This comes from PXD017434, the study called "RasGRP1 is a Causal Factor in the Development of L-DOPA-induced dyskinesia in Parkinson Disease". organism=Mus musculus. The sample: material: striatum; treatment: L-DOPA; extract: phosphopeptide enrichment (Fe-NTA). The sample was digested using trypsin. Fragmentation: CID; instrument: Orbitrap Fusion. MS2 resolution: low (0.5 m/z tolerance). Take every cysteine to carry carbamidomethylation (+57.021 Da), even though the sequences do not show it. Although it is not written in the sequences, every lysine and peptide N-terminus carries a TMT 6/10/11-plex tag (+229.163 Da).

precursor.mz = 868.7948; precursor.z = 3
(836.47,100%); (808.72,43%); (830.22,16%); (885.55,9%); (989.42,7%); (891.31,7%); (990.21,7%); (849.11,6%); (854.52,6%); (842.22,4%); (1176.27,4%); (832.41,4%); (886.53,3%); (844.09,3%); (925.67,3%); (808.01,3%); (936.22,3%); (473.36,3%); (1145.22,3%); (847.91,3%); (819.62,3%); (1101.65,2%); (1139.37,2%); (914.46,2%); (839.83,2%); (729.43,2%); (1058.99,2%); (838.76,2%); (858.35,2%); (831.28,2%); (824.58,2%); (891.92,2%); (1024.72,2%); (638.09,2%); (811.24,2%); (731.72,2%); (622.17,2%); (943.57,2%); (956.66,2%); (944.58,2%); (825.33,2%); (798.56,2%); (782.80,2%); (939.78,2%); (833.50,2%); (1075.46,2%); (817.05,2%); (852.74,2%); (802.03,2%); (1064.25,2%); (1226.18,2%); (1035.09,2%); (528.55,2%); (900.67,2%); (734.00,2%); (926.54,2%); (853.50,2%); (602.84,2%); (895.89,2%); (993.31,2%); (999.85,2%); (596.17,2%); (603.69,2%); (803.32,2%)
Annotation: {"885.55": "y6+", "808.72": "y10++", "989.42": "b6+", "1024.72": "y14-H3PO4++", "891.31": "b6-H3PO4+", "836.47": "parent-H3PO4+++", "886.53": "y6+ 13C"}
Best candidate: TQS[Phospho]TFDPFEKPANQVK, probability 70%; else T[Phospho]QSTFDPFEKPANQVK, probability 15%; else TQST[Phospho]FDPFEKPANQVK, probability 15%
From protein: Cyclin-dependent kinase 14 (Cdk14, O35495)
Position in protein: 76-91
Protein's organism: Mus musculus